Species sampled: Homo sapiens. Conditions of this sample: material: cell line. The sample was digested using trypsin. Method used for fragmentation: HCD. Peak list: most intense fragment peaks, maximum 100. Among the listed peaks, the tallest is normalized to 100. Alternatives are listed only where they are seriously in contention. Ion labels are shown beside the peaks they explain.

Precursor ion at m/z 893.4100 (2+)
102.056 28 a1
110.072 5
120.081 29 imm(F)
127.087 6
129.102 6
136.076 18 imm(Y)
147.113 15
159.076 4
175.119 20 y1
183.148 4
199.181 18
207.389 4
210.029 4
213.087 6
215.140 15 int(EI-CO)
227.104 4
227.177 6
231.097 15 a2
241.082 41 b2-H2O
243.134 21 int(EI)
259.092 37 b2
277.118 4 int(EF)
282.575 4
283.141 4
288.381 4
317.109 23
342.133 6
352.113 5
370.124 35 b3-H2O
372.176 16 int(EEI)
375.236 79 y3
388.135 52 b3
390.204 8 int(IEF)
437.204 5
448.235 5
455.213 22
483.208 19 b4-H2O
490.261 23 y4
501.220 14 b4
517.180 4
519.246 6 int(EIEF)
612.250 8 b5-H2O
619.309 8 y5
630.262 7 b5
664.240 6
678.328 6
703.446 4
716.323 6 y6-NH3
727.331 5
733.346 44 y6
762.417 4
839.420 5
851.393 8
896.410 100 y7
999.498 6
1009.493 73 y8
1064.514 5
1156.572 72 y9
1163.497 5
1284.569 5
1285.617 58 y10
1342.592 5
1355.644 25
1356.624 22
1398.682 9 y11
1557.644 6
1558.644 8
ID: EEEIEFLYNEN(deam)TVR
Conf.: 99%
Other contenders: none found
Mass error: -2.8 ppm
Explained intensity: 75%
From protein: Isoleucine--tRNA ligase, cytoplasmic (IARS1, P41252)
Residues the ladder does not order: T12-V13